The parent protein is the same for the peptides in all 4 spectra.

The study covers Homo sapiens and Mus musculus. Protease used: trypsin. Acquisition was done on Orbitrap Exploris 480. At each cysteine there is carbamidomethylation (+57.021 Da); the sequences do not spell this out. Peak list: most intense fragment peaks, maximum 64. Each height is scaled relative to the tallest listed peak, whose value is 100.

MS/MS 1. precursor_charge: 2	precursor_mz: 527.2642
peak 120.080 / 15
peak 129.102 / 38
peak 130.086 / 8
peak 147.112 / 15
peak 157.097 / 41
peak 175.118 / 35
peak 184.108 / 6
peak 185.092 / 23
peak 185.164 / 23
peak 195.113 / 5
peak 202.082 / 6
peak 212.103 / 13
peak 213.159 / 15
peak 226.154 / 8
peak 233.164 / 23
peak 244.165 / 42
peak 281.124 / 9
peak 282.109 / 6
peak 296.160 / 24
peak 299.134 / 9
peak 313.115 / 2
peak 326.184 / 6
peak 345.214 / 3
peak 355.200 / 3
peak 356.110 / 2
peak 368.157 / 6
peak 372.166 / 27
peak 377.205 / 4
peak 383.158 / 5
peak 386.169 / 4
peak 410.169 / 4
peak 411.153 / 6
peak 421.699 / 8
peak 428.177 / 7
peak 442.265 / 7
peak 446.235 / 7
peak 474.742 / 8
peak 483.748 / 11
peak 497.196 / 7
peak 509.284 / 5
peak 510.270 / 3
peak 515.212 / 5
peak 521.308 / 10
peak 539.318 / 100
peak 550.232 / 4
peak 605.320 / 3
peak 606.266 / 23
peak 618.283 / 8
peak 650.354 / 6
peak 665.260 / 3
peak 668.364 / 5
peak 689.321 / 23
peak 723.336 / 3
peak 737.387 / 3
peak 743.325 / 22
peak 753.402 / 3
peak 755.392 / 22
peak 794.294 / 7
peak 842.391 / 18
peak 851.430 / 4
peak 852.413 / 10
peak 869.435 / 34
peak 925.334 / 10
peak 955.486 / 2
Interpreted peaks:
147.112: y1 +K
244.165: y2 +P
345.214: y3 +T
442.265: y4 +P
539.318: y5 +P
668.364: y6 +E
755.392: y7 +S
869.435: y8 +N
483.748: y9(2+) +P
185.092: b2 +SP
299.134: b3 +N
386.169: b4 +S
515.212: b5 +E
129.102: y1-H2O
130.086: y1-NH3
226.154: y2-H2O
521.308: y5-H2O
650.354: y6-H2O
737.387: y7-H2O
851.430: y8-H2O
852.413: y8-NH3
474.742: y9-H2O(2+)
281.124: b3-H2O
282.109: b3-NH3
368.157: b4-H2O
497.196: b5-H2O
157.097: a2
184.108: internal PN-CO
195.113: internal PP
202.082: internal NS
212.103: internal PN
296.160: internal PPT
428.177: internal PNSE
Assignment: SPNSEPPTPK
P(correct): 99%
Close rivals: n/a

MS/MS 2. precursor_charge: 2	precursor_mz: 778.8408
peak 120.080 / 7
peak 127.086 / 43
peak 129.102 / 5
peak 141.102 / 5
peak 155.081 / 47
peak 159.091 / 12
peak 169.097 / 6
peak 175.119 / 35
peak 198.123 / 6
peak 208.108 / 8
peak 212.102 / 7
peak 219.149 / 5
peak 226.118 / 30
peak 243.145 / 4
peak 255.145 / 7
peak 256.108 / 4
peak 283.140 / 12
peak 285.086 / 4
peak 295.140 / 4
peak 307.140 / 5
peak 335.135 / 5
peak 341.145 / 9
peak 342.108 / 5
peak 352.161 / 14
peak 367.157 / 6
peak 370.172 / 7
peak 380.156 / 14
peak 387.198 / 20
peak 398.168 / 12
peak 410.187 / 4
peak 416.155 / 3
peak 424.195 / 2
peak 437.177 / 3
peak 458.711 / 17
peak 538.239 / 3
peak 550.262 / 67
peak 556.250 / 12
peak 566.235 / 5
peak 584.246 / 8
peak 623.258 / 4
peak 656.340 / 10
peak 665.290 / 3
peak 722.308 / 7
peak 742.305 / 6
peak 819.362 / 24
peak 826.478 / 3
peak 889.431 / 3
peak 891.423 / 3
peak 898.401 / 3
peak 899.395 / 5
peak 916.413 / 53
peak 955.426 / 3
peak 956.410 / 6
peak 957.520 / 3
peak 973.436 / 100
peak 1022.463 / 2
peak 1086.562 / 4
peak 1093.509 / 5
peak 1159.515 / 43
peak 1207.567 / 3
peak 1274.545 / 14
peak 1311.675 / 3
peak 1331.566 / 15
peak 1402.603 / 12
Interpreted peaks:
175.119: y1 +R
387.198: y3 +PD
550.262: y4 +Y
665.290: y5 +D
722.308: y6 +G
819.362: y7 +P
410.187: y7(2+)
916.413: y8 +P
458.711: y8(2+)
973.436: y9 +G
1159.515: y10 +W
1274.545: y11 +N[Deamidated]
1331.566: y12 +G
1402.603: y13 +A
155.081: b2 +GP
226.118: b3 +A
283.140: b4 +G
398.168: b5 +N[Deamidated]
584.246: b6 +W
370.172: y3-NH3
898.401: y8-H2O
899.395: y8-NH3
955.426: y9-H2O
956.410: y9-NH3
208.108: b3-H2O
380.156: b5-H2O
566.235: b6-H2O
623.258: b7-H2O
127.086: a2
198.123: a3
255.145: a4
556.250: a6
141.102: internal PA-CO
169.097: internal PA
341.145: internal PAGN[Deamidated]
416.155: internal GN[Deamidated]WG
159.091: Imm-W
Assignment: GPAGN[Deamidated]WGPPGDYPDR
P(correct): 99%
Close rivals: n/a

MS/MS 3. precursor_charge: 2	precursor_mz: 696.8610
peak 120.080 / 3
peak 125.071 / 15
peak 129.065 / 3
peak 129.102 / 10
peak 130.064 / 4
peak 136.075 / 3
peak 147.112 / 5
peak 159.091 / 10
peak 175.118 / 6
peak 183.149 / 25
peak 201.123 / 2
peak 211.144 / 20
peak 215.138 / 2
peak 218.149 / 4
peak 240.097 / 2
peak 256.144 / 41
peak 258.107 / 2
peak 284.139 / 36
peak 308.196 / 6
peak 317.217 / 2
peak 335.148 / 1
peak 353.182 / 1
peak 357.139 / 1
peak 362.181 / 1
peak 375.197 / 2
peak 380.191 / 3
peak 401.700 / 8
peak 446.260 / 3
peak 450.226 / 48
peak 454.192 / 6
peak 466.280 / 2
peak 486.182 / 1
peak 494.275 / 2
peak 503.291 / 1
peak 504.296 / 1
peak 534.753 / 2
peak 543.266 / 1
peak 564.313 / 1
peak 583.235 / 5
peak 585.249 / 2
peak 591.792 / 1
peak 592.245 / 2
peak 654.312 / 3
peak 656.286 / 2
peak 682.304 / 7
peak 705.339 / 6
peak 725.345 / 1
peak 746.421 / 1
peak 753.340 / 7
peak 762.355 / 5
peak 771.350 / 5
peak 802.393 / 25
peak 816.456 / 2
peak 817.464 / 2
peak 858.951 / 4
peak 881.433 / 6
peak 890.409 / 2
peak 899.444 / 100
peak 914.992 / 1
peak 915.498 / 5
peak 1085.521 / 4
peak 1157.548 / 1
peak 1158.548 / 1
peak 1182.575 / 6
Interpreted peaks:
147.112: y1 +K
218.149: y2 +A
317.217: y3 +V
446.260: y4 +E
705.339: y7 +GSD
802.393: y8 +P
401.700: y8(2+)
899.444: y9 +P
450.226: y9(2+)
1085.521: y10 +W
543.266: y10(2+)
1182.575: y11 +P
591.792: y11(2+)
211.144: b2 +PL
308.196: b3 +P
494.275: b4 +W
129.102: y1-H2O
201.123: y2-NH3
881.433: y9-H2O
534.753: y10-NH3(2+)
183.149: a2
466.280: a4
256.144: internal PW-CO
284.139: internal PW
357.139: internal PGSD
454.192: internal PPGSD
486.182: internal PGSDE
583.235: internal PPGSDE
585.249: internal PGSDEV
159.091: Imm-W
Assignment: PLPWPPGSDEVAK
P(correct): 99%
Close rivals: n/a

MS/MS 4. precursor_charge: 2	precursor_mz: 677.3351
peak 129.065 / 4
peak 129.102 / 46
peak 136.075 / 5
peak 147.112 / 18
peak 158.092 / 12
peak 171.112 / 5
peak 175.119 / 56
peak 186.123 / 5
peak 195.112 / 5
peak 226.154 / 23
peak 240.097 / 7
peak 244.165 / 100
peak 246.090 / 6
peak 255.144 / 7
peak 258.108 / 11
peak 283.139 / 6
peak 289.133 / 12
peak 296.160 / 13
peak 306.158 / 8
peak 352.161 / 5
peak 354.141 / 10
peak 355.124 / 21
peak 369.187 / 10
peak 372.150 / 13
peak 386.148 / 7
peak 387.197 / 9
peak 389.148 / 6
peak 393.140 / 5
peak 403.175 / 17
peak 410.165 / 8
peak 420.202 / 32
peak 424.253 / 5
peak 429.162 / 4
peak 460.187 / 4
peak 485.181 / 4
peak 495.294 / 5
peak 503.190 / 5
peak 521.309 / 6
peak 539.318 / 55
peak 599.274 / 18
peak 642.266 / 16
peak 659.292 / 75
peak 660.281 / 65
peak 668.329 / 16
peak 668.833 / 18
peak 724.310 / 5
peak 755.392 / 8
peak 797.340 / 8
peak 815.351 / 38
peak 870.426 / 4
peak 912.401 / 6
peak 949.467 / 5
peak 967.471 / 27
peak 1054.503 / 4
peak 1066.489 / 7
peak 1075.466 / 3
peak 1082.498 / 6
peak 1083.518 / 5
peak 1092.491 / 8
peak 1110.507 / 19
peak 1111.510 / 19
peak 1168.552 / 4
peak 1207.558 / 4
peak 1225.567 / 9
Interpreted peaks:
147.112: y1 +K
244.165: y2 +P
539.318: y5 +PPT
755.392: y7 +SE
870.426: y8 +N[Deamidated]
967.471: y9 +P
1054.503: y10 +S
1168.552: y11 +N
1225.567: y12 +G
186.123: b2 +KG
387.197: b4 +NS
599.274: b6 +PN[Deamidated]
815.351: b8 +SE
912.401: b9 +P
1110.507: b11 +PT
1207.558: b12 +P
129.102: y1-H2O
226.154: y2-H2O
424.253: y4-H2O
521.309: y5-H2O
949.467: y9-H2O
283.139: b3-NH3
369.187: b4-H2O
797.340: b8-H2O
1092.491: b11-H2O
668.329: prec-H2O(2+)
195.112: internal PP
296.160: internal PPT
429.162: internal PN[Deamidated]SE
668.833: prec-H2O(2+) M+1
1111.510: b11 M+1
Assignment: KGNSPN[Deamidated]SEPPTPK
P(correct): 99%
Close rivals: n/a

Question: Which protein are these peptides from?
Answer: Protein PRRC2A (PRRC2A, P48634, Homo sapiens).